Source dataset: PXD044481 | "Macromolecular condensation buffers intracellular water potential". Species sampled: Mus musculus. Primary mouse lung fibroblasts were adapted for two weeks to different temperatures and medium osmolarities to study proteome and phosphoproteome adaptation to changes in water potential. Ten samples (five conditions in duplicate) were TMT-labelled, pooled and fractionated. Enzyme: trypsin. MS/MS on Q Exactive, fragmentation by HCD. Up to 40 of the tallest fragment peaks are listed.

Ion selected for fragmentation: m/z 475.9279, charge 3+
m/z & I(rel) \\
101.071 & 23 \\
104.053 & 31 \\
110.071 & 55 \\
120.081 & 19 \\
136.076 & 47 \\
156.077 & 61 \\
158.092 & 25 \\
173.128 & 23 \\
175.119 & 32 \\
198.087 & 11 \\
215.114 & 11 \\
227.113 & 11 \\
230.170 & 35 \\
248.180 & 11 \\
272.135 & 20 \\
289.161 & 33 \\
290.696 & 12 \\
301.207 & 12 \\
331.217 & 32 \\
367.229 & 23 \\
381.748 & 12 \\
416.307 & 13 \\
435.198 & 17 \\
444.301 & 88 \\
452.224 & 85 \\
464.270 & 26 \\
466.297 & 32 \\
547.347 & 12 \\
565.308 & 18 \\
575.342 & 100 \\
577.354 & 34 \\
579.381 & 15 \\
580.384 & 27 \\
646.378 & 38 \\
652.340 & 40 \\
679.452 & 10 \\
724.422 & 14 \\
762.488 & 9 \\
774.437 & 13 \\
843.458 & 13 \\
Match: (tmt)-TLMAQSIYGGR 0.99
Calculated monoisotopic mass: 1424.7649 Da; Cleavages seen: 9 of 10; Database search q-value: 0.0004; Source protein: Cytoplasmic dynein 1 heavy chain 1 (Dync1h1, Q9JHU4); Residues: 4243-4253; Organism: Mus musculus; Precursor neutral mass: 1424.762 Da; Order not fixed by the main ion series: none
Marked peaks: y1 (175.12), y3 (289.16), y4 (452.22), y5 (565.31), y6 (652.34), b1 (331.22), b2 (444.30), b3 (575.34), b4 (646.38), b5 (774.44), y1-NH3 (158.09), y2-NH3 (215.11), y3-NH3 (272.14), y4-NH3 (435.20), b6-H2O (843.46), a2 (416.31), a3 (547.35), Q immonium (101.07), M immonium (104.05), Y immonium (136.08), whole tag (230.17)